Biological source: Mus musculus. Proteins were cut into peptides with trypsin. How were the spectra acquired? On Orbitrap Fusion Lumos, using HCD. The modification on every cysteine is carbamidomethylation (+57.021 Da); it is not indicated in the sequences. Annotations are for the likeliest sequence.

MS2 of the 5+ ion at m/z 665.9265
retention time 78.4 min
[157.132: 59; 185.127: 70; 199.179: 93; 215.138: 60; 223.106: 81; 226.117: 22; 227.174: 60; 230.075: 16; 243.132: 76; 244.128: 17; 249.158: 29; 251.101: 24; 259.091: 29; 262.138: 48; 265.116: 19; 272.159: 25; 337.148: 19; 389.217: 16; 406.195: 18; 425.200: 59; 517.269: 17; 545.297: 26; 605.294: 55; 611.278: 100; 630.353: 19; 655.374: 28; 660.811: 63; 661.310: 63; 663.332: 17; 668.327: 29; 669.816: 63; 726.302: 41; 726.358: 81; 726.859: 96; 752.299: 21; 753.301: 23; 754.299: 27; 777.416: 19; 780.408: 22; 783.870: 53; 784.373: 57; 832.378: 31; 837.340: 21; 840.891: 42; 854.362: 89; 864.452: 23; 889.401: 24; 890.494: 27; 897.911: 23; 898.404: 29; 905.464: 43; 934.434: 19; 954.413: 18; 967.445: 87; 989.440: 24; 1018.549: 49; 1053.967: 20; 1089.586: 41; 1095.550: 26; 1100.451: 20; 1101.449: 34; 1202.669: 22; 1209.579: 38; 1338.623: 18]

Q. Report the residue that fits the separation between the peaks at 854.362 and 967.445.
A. Spacing 113.083 -> leucine or isoleucine (L/I), residue mass 113.084.

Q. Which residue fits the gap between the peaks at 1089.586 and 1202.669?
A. The difference is 113.083, which corresponds to leucine or isoleucine (L/I), residue mass 113.084.

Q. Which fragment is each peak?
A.
262.14 → y2
425.20 → y3
611.28 → y4
726.30 → y5
854.36 → y6
967.45 → y7
1095.55 → y8
1209.58 → y9
605.29 → y9++
1338.62 → y10
669.82 → y10++
726.36 → y11++
783.87 → y12++
840.89 → y13++
897.91 → y14++
185.13 → b2
272.16 → b3
663.33 → b6
890.49 → b8
1018.55 → b9
1089.59 → b10
545.30 → b10++
1202.67 → b11
244.13 → y2-H2O
837.34 → y6-NH3
660.81 → y10-H2O++
832.38 → y13-NH3++
889.40 → y14-NH3++
989.44 → y16-NH3++
1053.97 → y17-NH3++
157.13 → a2
215.14 → internal LE-CO
223.11 → internal SY-CO
230.08 → internal ND
243.13 → internal LE
251.10 → internal SY
259.09 → internal EE
661.31 → y10-H2O++ isotope
726.86 → y11++ isotope
784.37 → y12++ isotope

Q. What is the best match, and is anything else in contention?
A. LASYLDKVQALEEANNDLENKIQDWYDK
Reliability: secure, 99%
Also possible: n/a